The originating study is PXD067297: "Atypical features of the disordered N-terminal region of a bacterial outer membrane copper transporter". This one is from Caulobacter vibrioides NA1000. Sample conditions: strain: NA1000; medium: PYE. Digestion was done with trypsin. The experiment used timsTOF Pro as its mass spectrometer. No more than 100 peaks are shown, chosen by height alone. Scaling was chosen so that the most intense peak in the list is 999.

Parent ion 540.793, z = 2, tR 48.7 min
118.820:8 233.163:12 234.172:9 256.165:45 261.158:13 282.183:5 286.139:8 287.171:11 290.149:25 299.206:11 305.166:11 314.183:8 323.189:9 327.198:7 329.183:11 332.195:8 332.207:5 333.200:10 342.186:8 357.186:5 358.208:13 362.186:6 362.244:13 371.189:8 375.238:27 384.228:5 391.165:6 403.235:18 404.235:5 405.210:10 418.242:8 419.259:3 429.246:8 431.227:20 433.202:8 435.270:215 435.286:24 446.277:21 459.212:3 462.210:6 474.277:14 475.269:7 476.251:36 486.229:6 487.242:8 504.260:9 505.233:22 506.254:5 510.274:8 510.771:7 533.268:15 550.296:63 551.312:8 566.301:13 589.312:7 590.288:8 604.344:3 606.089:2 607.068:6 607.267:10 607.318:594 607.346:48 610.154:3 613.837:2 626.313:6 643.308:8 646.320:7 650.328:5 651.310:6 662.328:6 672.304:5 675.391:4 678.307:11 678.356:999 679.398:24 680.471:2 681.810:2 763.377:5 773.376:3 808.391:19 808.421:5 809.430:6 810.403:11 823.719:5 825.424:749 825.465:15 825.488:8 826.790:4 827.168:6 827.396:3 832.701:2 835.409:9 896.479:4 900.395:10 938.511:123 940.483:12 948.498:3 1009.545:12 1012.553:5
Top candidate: AALFAGDLFR
Estimated confidence: firm
Mods: none | Calculated monoisotopic mass: 1079.5764 Da | Intensity explained: 82% | Bonds covered: 7 of 9 | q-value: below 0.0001 | Protein: Peptide chain release factor 1 (prfA, Q9A9V5) | Termini: one end was not made by the enzyme
Fragment assignments:
* 435.270 = y3
* 550.296 = y4
* 607.318 = y5
* 678.356 = y6
* 825.424 = y7
* 938.511 = y8
* 1009.545 = y9
* 256.165 = b3
* 403.235 = b4
* 474.277 = b5
* 646.320 = b7
* 305.166 = y2-NH3
* 418.242 = y3-NH3
* 533.268 = y4-NH3
* 589.312 = y5-H2O
* 590.288 = y5-NH3
* 808.391 = y7-NH3
* 375.238 = a4
* 446.277 = a5
* 233.163 = internal LF-CO
* 261.158 = internal LF
* 286.139 = internal GDL
* 332.195 = internal ALF
* 404.235 = b4 13C